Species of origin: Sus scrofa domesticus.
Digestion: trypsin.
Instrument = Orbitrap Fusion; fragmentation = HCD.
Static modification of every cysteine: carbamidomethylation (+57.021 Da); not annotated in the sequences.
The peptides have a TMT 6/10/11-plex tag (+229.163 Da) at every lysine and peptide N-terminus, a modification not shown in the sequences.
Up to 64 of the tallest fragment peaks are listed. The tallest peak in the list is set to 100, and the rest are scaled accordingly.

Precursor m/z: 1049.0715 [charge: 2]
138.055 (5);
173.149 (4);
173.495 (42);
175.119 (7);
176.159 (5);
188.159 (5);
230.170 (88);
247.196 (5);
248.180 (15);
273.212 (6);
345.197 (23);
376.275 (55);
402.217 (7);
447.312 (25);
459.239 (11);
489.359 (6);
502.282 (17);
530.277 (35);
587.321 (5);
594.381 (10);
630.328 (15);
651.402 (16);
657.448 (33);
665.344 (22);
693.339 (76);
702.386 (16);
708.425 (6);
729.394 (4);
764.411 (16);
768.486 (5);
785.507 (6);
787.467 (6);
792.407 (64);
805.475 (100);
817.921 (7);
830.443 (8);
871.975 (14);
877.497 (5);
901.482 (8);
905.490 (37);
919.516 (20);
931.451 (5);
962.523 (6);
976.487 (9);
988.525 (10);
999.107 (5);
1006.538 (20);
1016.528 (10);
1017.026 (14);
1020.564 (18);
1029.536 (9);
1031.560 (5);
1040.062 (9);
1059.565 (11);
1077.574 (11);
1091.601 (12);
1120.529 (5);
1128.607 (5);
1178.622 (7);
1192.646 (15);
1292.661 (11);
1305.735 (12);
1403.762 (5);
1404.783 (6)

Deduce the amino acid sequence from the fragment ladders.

The precursor appears at m/z 1049.0715 with charge 2+; its neutral mass is 2096.128 Da.

The y-ion series, read from the C-terminus, with a start of 19.018 (water plus a proton):
y1 376.275: +357.257 = K(+229.16)
y2 447.312: +71.037 = A
y3 594.381: +147.069 = F
y4 651.402: +57.021 = G
y5 708.425: +57.023 = G
y6 805.475: +97.050 = P
y7 919.516: +114.041 = N
y8 1020.564: +101.048 = T
y9 1091.601: +71.037 = A
y10 1192.646: +101.045 = T
y11 1305.735: +113.089 = L/I
MH+ minus the last y ion: 791.40 = a stretch that the mass alone does not identify

The b series goes from the N-terminus, and its starting value is a proton (1.007):
b1 345.197: +344.190 = D with the terminal +229.16
b2 402.217: +57.020 = G
b3 459.239: +57.022 = G
b4 530.277: +71.038 = A
b5 693.339: +163.062 = Y
b6 792.407: +99.068 = V
b7 905.490: +113.083 = L/I
b8 1006.538: +101.048 = T
b9 1077.574: +71.036 = A
b10 1178.622: +101.048 = T
b11 1292.661: +114.039 = N

The matched peptide reads DGGAYVLTATNPGGFAK and has a calculated mass of 2096.131 Da. Caveat: nothing in these steps tells L from I.

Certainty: 99%
Peak identities:
805.475: y6
230.170: tag ion
693.339: b5
792.407: b6
376.275: y1
905.490: b7
530.277: b4
447.312: y2
345.197: b1
665.344: a5
1006.538: b8
919.516: y7
1020.564: y8
502.282: a4
764.411: a6
651.402: y4
1192.646: y10
1091.601: y9
1305.735: y11
1077.574: b9
459.239: b3
1292.661: b11
1059.565: b9-H2O
594.381: y3
988.525: b8-H2O
1040.062: precursor-H2O 2+
402.217: b2
1178.622: b10
708.425: y5
877.497: a7